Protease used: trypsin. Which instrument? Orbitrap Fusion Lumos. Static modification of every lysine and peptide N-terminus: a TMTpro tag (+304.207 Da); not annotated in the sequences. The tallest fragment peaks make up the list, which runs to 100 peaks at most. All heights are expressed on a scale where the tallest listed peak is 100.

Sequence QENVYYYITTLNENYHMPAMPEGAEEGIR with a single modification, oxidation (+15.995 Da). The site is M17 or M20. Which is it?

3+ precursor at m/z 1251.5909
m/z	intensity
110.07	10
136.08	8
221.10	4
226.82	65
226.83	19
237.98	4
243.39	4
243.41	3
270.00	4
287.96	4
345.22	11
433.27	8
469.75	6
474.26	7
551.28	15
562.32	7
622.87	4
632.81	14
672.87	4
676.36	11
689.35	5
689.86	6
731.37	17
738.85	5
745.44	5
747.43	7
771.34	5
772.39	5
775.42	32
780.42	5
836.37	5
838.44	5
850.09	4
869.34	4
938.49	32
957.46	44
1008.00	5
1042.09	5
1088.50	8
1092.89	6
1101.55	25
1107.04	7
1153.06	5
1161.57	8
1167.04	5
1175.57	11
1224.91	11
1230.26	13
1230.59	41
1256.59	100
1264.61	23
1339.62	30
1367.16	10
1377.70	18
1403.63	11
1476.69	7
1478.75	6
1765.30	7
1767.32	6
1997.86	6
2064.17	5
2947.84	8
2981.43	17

It is M17, and not M20, that fits y10+ at 1088.50 and y12+ at 1256.59. The modification sits at M17, so the peptide is QENVYYYITTLNENYHM[Oxidation]PAMPEGAEEGIR.

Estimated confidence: confident
Ion assignments:
110.07 H immonium
136.08 Y immonium
345.22 y3+
433.27 b1+
474.26 y4+
562.32 b2+
676.36 b3+
731.37 y7+
747.43 a4+
775.42 b4+
938.49 b5+
957.46 y9+
1088.50 y10+
1101.55 b6+
1167.04 b16-NH3++
1175.57 b16++
1230.26 precursor-CH4SO+++
1230.59 precursor-CH4SO+++ isotope
1256.59 y12+
1264.61 b7+
1339.62 y13-CH4SO+
1377.70 b8+
1403.63 y13+
1476.69 y14-CH4SO+
1478.75 b9+